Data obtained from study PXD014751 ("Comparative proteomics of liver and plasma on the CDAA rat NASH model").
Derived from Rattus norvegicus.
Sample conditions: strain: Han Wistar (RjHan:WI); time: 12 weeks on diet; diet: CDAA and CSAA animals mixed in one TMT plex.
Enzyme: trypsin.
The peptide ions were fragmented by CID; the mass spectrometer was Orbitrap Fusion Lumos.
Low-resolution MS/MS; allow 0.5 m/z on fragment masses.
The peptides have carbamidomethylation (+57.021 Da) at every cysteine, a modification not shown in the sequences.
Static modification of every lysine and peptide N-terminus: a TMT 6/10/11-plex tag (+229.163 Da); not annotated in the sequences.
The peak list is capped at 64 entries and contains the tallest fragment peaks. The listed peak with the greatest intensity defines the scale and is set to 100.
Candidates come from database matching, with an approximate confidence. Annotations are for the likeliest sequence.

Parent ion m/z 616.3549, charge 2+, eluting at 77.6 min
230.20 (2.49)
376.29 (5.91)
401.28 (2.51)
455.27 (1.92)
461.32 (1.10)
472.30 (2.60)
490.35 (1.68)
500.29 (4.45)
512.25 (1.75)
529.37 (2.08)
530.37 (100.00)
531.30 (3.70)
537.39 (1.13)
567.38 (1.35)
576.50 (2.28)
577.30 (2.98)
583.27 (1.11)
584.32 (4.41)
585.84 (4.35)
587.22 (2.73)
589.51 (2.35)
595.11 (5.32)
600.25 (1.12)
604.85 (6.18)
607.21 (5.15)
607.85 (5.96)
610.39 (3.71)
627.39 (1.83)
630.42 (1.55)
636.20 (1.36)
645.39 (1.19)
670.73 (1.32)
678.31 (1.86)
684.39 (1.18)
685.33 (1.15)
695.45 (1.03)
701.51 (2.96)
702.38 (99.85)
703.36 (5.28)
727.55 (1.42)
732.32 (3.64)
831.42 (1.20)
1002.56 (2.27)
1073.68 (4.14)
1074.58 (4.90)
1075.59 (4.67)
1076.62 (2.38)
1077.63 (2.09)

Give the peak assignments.
y1 (376.29), b2 (401.28), a3 (472.30), b3 (500.29), y3 (530.37), y3 isotope (531.30), b4 (587.22), b5-18 (684.39), b5 (702.38), b5 isotope (703.36), y5 (732.32)

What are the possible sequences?
GNVSDPGK [secure]

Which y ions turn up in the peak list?
y1, y3 and y5.

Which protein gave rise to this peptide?
2-oxoisovalerate dehydrogenase subunit alpha, mitochondrial (Bckdha, P11960), residues 176 to 183.

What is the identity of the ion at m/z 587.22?
m/z 587.22 corresponds to b4, i.e. the first 4 residues (GNVS), charge 1+.